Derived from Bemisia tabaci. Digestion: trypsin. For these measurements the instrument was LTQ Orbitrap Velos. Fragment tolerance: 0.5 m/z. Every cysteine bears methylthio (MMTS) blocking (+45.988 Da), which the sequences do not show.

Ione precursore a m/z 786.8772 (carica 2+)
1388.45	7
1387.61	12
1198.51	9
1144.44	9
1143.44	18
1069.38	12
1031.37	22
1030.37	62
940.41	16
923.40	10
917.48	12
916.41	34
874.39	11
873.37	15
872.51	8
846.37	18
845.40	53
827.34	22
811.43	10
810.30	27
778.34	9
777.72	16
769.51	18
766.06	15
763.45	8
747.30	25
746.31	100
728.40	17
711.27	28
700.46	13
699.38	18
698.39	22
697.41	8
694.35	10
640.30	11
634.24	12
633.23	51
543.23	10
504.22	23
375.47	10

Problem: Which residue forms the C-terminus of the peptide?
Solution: It is arginine (R).

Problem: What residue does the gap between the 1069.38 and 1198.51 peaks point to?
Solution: The two peaks differ by 129.13; this matches glutamate (E), residue mass 129.04.

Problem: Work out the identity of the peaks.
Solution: [(504.22, "y_4"), (633.23, "y_5"), (746.31, "y_6"), (845.40, "y_7"), (916.41, "y_8"), (1030.37, "y_9"), (1143.44, "y_10"), (1387.61, "y_12"), (694.35, "y_12^2"), (543.23, "b_5"), (827.34, "b_8"), (940.41, "b_9"), (1069.38, "b_10"), (1198.51, "b_11"), (640.30, "b_6-NH3"), (711.27, "b_7-NH3"), (810.30, "b_8-NH3"), (923.40, "b_9-NH3"), (728.40, "b_7 or y_6-H2O"), (777.72, "parent-H2O^2"), (634.24, "y_5 13C"), (747.30, "y_6 13C"), (811.43, "b_8-NH3 13C"), (846.37, "y_7 13C"), (917.48, "y_8 13C"), (1031.37, "y_9 13C"), (1144.44, "y_10 13C"), (1388.45, "y_12 13C")]

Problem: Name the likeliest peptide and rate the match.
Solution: GQDELNAVLEEAER (confidence 99%)

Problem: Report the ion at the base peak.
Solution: For m/z 746.31, the assignment is y_6: the last 6 residues (LEEAER), charge 1+.

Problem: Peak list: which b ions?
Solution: b5, b8, b9, b10 and b11.

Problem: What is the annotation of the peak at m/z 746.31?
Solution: The peak at m/z 746.31 is assigned to y_6, which represents the last 6 residues (LEEAER), charge 1+.

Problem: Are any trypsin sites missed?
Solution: No missed sites.